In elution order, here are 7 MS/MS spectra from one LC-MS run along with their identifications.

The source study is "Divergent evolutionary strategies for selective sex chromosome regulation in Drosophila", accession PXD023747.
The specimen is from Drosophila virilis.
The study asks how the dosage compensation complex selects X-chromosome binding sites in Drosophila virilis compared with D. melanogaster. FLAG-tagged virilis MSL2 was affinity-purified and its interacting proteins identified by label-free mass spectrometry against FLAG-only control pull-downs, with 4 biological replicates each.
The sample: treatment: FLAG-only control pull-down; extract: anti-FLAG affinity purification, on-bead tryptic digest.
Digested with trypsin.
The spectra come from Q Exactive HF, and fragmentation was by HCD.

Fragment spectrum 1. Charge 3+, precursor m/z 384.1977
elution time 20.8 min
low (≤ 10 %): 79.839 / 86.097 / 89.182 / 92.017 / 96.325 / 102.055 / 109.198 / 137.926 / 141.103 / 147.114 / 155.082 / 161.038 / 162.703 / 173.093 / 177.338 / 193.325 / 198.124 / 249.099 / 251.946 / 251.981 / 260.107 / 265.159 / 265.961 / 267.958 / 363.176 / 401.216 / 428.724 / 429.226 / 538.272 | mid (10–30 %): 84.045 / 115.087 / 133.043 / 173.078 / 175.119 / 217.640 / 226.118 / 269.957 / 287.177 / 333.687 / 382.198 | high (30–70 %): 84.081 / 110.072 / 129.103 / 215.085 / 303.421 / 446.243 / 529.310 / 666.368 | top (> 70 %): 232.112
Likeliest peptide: C(+57.02)VPQHPERK
How sure: 0.95
Share of listed intensity explained: 60%
Taxon: Drosophila virilis
Order not fixed by the main ion series: C1-V2, P3-Q4, P6-R8
What each peak is: 147.114: y1, 529.310: y4, 265.159: y4(2+), 666.368: y5, 333.687: y5(2+), 446.243: y7(2+), 260.107: b2, 129.103: y1-H2O, 133.043: a1, 232.112: a2, 198.124: PQ-CO internal, 226.118: PQ internal, 363.176: PQH internal, 84.045: imm(E-H2O), 84.081: imm(K-NH3), 102.055: imm(E), 110.072: imm(H)

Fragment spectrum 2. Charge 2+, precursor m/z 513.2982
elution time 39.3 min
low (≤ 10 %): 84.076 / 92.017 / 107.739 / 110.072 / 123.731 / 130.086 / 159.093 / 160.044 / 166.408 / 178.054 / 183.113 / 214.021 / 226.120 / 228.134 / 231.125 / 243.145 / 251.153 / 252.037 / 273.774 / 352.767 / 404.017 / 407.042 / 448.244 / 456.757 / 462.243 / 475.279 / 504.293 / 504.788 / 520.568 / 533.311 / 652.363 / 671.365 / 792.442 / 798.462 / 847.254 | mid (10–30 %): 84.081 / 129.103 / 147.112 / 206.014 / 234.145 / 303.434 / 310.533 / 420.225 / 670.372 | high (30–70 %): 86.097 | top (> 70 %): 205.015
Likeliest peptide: LNKHIWSK
How sure: 0.99
Share of listed intensity explained: 47%
Order not fixed by the main ion series: none
What each peak is: 147.112: y1, 234.145: y2, 420.225: y3, 533.311: y4, 670.372: y5, 798.462: y6, 456.757: y7(2+), 228.134: b2, 792.442: b6, 129.103: y1-H2O, 130.086: y1-NH3, 652.363: y5-H2O, 448.244: y7-NH3(2+), 475.279: b4-H2O, 504.293: parent-H2O(2+), 504.788: parent-NH3(2+), 84.081: imm(K-NH3), 86.097: imm(L/I), 110.072: imm(H), 159.093: imm(W)

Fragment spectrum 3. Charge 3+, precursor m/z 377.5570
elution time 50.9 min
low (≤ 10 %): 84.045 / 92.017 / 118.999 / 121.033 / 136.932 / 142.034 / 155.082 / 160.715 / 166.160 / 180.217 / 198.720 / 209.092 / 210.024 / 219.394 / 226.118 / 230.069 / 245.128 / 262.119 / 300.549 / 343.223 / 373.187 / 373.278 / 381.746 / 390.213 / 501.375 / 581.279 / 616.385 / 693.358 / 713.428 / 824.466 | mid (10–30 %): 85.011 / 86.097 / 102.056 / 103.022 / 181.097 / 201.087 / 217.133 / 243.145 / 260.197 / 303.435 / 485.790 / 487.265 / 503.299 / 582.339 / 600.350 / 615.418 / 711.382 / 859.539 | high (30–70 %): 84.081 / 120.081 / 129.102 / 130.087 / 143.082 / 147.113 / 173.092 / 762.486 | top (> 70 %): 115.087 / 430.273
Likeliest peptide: AAEPFNKIIK
How sure: 0.99
Share of listed intensity explained: 80%
Taxon: Drosophila virilis
Order not fixed by the main ion series: none
What each peak is: 147.113: y1, 260.197: y2, 373.278: y3, 501.375: y4, 615.418: y5, 762.486: y6, 381.746: y6(2+), 859.539: y7, 430.273: y7(2+), 143.082: b2, 129.102: y1-H2O, 130.087: y1-NH3, 485.790: y8-H2O(2+), 115.087: a2, 173.092: AE-CO internal, 201.087: AE internal, 217.133: PF-CO internal, 243.145: NK internal, 245.128: PF internal, 262.119: FN internal, 390.213: FNK internal, 487.265: PFNK internal, 503.299: FNKI internal, 600.350: PFNKI internal, 84.045: imm(E-H2O), 84.081: imm(K-NH3), 86.097: imm(L/I), 102.056: imm(E), 120.081: imm(F)

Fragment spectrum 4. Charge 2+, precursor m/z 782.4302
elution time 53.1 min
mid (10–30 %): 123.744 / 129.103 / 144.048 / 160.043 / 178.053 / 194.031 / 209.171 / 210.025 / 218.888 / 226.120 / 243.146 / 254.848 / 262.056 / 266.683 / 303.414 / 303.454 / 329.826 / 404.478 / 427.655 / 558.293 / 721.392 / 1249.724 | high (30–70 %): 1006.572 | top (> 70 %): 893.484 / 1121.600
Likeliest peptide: LSNKDITAQIAYAR
How sure: 0.90
Share of listed intensity explained: 46%
Taxon: Drosophila virilis
Order not fixed by the main ion series: L1-K4, T7-A8, Q9-R14
What each peak is: 721.392: y6, 893.484: y8, 1006.572: y9, 1121.600: y10, 558.293: b5, 243.146: NK internal

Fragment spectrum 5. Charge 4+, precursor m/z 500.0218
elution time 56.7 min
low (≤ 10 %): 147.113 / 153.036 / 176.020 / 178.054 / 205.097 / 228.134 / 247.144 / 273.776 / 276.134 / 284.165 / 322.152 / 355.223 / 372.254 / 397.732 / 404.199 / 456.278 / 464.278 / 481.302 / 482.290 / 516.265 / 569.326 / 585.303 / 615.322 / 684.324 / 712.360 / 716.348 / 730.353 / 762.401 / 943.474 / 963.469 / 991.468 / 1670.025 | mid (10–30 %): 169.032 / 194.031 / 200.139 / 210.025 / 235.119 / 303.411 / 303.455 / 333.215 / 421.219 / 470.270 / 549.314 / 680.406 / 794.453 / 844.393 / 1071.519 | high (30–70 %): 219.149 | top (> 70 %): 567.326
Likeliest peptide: VFGAMKGAVDGGLNIPHSVK
How sure: 0.90
Share of listed intensity explained: 62%
Taxon: Drosophila virilis
Order not fixed by the main ion series: V1-F2, G3-A8, V9-L13, S18-V19
What each peak is: 147.113: y1, 333.215: y3, 470.270: y4, 567.326: y5, 284.165: y5(2+), 680.406: y6, 794.453: y7, 397.732: y7(2+), 247.144: b2, 762.401: b8, 549.314: y5-H2O, 219.149: a2, 200.139: LN-CO internal, 205.097: FG internal, 228.134: LN internal, 235.119: PH internal, 276.134: FGA internal, 322.152: PHS internal, 421.219: PHSV internal

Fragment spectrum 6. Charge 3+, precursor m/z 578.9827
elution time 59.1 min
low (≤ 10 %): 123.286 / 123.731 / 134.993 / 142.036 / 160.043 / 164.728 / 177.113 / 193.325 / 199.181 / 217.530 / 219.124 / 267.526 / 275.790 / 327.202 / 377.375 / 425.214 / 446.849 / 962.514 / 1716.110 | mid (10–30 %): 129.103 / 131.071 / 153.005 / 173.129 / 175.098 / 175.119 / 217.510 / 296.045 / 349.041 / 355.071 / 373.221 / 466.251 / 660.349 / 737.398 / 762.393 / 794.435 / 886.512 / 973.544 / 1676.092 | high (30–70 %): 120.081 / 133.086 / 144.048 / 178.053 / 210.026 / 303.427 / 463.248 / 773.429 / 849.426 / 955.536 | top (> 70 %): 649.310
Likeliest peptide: FNERLILSLADC(+57.02)KR
How sure: 0.99
Share of listed intensity explained: 43%
Taxon: Drosophila virilis
Order not fixed by the main ion series: N2-L5, A10-D11, C12-K13
What each peak is: 175.119: y1, 463.248: y3, 649.310: y5, 762.393: y6, 849.426: y7, 425.214: y7(2+), 962.514: y8, 794.435: y13(2+), 660.349: b5, 773.429: b6, 886.512: b7, 973.544: b8, 955.536: b8-H2O, 120.081: imm(F)

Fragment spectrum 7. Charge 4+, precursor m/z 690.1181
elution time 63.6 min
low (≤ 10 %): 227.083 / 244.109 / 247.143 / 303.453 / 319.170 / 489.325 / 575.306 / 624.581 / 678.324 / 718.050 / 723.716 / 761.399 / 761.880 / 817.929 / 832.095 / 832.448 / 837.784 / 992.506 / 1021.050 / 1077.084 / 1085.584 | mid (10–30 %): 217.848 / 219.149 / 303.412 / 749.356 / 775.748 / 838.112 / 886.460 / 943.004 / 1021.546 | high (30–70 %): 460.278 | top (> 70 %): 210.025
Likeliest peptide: VFWGVQGVIHLKEDDDQRTFIVR
How sure: 0.90
Share of listed intensity explained: 36%
Taxon: Drosophila virilis
Order not fixed by the main ion series: V1-F2, G4-V5, G7-V8, K12-D14, Q17-R23
What each peak is: 460.278: y7(2+), 575.306: y9(2+), 761.399: y12(2+), 817.929: y13(2+), 886.460: y14(2+), 943.004: y15(2+), 1021.050: y17(2+), 723.716: y18(3+), 775.748: y20(3+), 837.784: y21(3+), 247.143: b2, 219.149: a2